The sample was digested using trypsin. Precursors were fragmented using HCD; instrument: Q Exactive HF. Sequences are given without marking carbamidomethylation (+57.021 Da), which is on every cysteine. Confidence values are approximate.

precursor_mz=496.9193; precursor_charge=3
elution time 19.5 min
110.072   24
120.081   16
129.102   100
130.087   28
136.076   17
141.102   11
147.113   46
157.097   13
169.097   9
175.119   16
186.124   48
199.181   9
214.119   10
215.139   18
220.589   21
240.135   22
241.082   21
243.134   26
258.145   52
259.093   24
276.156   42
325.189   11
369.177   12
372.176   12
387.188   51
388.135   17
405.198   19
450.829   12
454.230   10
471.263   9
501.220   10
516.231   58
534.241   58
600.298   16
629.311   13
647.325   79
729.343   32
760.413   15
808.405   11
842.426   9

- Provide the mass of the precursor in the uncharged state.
  It is 1487.736 Da, since (m/z − 1.00728) × 3 gives that value.

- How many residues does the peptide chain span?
  A total of 12 residues.

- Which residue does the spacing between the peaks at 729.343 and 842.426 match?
  For a gap of 113.083, the match is leucine or isoleucine (L/I), with residue mass 113.084.

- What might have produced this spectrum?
  #1 NVKEEEILEEEK (99%)

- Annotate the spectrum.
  [(147.113, "y1"), (276.156, "y2"), (405.198, "y3"), (534.241, "y4"), (647.325, "y5"), (760.413, "y6"), (214.119, "b2"), (600.298, "b5"), (729.343, "b6"), (842.426, "b7"), (129.102, "y1-H2O"), (130.087, "y1-NH3"), (258.145, "y2-H2O"), (387.188, "y3-H2O"), (516.231, "y4-H2O"), (629.311, "y5-H2O"), (325.189, "b3-NH3"), (454.230, "b4-NH3"), (186.124, "a2"), (215.139, "internal-EI-CO"), (241.082, "internal-EE-H2O"), (243.134, "internal-EI"), (259.093, "internal-EE"), (372.176, "internal-EEI"), (388.135, "internal-EEE"), (501.220, "internal-EEEI")]